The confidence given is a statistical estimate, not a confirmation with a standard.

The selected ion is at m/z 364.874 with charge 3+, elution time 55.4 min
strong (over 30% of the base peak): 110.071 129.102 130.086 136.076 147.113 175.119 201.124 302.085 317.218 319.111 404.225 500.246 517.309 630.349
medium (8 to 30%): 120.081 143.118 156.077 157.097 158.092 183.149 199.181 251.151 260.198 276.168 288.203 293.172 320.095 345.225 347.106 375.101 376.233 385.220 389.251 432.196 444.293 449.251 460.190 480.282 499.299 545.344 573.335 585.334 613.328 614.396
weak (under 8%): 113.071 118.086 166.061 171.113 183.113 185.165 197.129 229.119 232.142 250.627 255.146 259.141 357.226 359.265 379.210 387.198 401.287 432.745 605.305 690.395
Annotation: y1 147.113; y2 260.198; y3 317.218; y4 480.282; b2 229.119; b3 385.220; b4 500.246; b4²⁺ 250.627; b5 613.328; y1-H2O 129.102; y1-NH3 130.086; a2 201.124; a3 357.226; a5 585.334; Imm-Y 136.076
Match: DIRDLYGIK
Confidence in the match: very strong
Modified residues: none; Calculated monoisotopic mass: 1091.5975 Da; Share of listed intensity explained: 36%; Bond coverage: 7 of 8; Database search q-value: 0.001; Protein match: uroporphyrinogen-III C-methyltransferase (cobA, A0A857DLD4); Residues: 333-341; Observed mass: 1091.600 Da; Stretches of unproven order: D1-I2

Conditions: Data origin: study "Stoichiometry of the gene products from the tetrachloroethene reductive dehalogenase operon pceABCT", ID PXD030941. Sample organism: Dehalobacter restrictus. Protease for the digest: trypsin. Tandem mass spectra were obtained on Orbitrap Exploris 480 by means of HCD fragmentation.